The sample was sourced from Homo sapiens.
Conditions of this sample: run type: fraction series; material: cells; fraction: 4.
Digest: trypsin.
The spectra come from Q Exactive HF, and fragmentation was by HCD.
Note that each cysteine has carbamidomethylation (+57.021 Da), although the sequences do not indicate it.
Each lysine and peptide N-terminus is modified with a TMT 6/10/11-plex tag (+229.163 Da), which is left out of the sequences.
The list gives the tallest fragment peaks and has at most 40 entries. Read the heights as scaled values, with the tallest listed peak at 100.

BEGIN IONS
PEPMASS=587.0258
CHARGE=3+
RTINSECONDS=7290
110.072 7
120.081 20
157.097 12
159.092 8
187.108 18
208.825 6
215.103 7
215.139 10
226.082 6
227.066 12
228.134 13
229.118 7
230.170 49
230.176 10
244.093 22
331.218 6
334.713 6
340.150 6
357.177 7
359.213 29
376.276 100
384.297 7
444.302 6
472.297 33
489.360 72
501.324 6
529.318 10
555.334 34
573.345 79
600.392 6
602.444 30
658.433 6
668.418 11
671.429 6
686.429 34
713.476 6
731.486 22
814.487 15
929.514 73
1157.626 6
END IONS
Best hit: ELTLQDVELLK
Match confidence: secure, 99%
Competing matches: -
Calculated mass: 1758.0544 Da; Error: +0.6 ppm; Matched intensity: 83%; Bonds covered: 10 of 10; Source protein: E3 ubiquitin-protein ligase TRIM32 (TRIM32, Q13049); Protein positions: 272-282; Protein's organism: Homo sapiens; Neutral mass: 1758.056 Da
Peak identities:
int(DV-28) 187.108
int(DV) 215.103
int(LT) 215.139
int(VE) 229.118
intact tag 230.170
int(QD) 244.093
a1 331.218
int(LQD) 357.177
b1 359.213
y1 376.276
a2 444.302
b2 472.297
y2 489.360
b3-18 555.334
b3 573.345
y3 602.444
a4 658.433
b4-18 668.418
b4 686.429
y4-18 713.476
y4 731.486
b5 814.487
b6 929.514
b8 1157.626